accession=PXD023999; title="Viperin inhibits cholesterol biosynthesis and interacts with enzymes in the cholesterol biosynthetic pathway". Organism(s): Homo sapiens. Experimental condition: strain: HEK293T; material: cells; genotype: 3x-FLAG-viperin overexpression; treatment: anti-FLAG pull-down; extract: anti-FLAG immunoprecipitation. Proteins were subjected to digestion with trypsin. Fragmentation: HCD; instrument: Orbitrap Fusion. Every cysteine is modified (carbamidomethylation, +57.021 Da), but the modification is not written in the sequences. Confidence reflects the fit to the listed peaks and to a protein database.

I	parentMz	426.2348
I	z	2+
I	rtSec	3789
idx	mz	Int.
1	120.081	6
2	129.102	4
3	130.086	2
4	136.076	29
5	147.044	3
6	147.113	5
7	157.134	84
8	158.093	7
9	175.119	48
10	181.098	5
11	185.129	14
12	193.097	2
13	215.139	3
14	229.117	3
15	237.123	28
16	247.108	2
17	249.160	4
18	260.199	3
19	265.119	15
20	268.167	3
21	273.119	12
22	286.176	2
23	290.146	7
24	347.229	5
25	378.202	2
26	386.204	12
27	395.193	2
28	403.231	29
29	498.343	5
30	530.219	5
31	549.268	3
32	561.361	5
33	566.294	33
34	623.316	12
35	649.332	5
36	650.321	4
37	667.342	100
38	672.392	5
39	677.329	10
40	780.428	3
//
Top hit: AITYLDR (confident, 99%)
Elemental formula: C38H62N10O12
Monoisotopic mass: 850.4549 Da
Precursor error: +0.2 ppm
Explained intensity: 84%
From protein: Transmembrane protein 214 (TMEM214, Q6NUQ4)
Location: 294-300
Organism: Homo sapiens
Stretches of unproven order: none
Peak labels: 175.119 y1 +R, 290.146 y2 +D, 403.231 y3 +L, 566.294 y4 +Y, 667.342 y5 +T, 780.428 y6 +I, 185.129 b2 +AI, 286.176 b3 +T, 158.093 y1-NH3, 273.119 y2-NH3, 386.204 y3-NH3, 549.268 y4-NH3, 649.332 y5-H2O, 650.321 y5-NH3, 268.167 b3-H2O, 157.134 a2, 215.139 IT internal, 229.117 LD internal, 237.123 TY-CO internal, 247.108 TY-H2O internal, 265.119 TY internal, 378.202 ITY internal, 136.076 immonium Y